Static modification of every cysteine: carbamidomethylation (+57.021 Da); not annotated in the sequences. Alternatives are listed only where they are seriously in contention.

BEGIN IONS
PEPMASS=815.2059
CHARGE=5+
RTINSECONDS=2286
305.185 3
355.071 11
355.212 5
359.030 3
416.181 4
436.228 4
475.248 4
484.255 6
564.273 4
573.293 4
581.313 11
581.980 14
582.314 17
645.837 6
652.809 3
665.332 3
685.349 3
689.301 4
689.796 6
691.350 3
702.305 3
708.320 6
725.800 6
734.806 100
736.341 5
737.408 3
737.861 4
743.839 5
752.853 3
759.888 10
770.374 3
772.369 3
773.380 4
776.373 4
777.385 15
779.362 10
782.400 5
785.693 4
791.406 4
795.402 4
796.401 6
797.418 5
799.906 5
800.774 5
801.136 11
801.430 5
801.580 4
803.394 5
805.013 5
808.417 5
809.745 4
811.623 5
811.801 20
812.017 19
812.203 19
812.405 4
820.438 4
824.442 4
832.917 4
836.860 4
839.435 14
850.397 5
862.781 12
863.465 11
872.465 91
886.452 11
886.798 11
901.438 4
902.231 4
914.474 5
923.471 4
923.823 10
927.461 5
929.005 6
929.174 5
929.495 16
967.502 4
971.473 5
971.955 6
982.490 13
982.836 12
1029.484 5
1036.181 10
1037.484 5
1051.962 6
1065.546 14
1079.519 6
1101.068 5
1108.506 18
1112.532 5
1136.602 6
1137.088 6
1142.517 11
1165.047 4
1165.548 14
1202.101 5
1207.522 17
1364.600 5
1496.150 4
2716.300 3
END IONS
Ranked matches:
* RYKAAFTECCQAADKAACLLPKLDELRDEGKASSAK: probable, 90%
Calculated mass: 4070.9976 Da | Precursor error: -1.1 ppm | Intensity explained: 40% | Measured neutral mass: 4070.993 Da | Stretches of unproven order: R1-F6, T7-E8, C10-Q11, P21-K22, L23-D24, L26-S33, S34-K36
Annotated peaks:
m/z 305.185: y3
m/z 475.248: b8-H2O(2+)
m/z 484.255: b8(2+)
m/z 564.273: b9(2+)
m/z 581.313: y11(2+)
m/z 581.980: y16(3+)
m/z 582.314: y16(3+) M+1
m/z 645.837: y12(2+)
m/z 708.320: b11(2+)
m/z 737.408: b6
m/z 743.839: b12(2+)
m/z 759.888: y14(2+)
m/z 779.362: b13(2+)
m/z 800.774: y22(3+)
m/z 811.801: precursor-NH3(5+)
m/z 820.438: b7-H2O
m/z 836.860: b14(2+)
m/z 862.781: y24(3+)
m/z 863.465: y16-H2O(2+)
m/z 872.465: y16(2+)
m/z 886.452: y25(3+)
m/z 929.005: y17(2+)
m/z 967.502: b8
m/z 971.955: b17(2+)
m/z 982.490: y27(3+)
m/z 1051.962: b18(2+)
m/z 1065.546: y19(2+)
m/z 1101.068: y20(2+)
m/z 1108.506: b19(2+)
m/z 1112.532: y30(3+)
m/z 1136.602: y21(2+)
m/z 1165.047: b20(2+)

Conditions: Sample origin: Homo sapiens. Experimental condition: strain: primary adipose-derived stem cells; medium: StemPro E8 serum- and albumin-free medium; time: 24 h preconditioning; method: nanoUPLC C18 reversed phase, Q Exactive Plus, positive mode, label-free. Proteins were proteolysed with trypsin. MS2 fragmentation method: HCD.